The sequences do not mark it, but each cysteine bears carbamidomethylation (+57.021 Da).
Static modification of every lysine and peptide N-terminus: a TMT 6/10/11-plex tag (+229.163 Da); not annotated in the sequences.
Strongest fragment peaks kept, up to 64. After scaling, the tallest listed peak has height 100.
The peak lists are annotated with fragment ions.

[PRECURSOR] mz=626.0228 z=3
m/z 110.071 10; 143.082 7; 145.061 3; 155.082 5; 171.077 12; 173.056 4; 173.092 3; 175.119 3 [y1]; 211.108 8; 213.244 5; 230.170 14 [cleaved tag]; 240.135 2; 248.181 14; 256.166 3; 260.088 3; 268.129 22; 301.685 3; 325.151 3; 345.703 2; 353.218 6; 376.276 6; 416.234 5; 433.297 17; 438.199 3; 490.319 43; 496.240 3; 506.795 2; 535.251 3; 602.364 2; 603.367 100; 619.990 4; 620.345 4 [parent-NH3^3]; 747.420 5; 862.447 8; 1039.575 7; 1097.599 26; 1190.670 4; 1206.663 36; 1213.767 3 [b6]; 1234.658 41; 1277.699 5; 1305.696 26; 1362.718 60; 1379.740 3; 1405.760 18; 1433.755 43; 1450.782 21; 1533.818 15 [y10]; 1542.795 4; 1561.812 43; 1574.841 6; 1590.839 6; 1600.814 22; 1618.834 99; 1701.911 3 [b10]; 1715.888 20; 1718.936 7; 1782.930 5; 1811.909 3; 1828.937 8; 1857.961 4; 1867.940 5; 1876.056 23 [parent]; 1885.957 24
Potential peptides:
#1 IRKELDEETER (confidence 0.85)
Molecular formula: C74[13C]8H140N20[15N]2O27; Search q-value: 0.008; Taxon: Homo sapiens; Precursor neutral mass: 1875.047 Da

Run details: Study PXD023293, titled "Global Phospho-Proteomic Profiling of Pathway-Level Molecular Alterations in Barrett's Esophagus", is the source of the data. Taxon: Homo sapiens. Sample details: material: esophageal biopsy; multiplexed: Barrett's esophagus, paired adjacent normal and non-Barrett's control biopsies. Proteins were digested with trypsin. For these measurements the instrument was Q Exactive HF-X. Peaks come from MaxQuant's processed lists, in which most multiply charged fragments are given as 1+.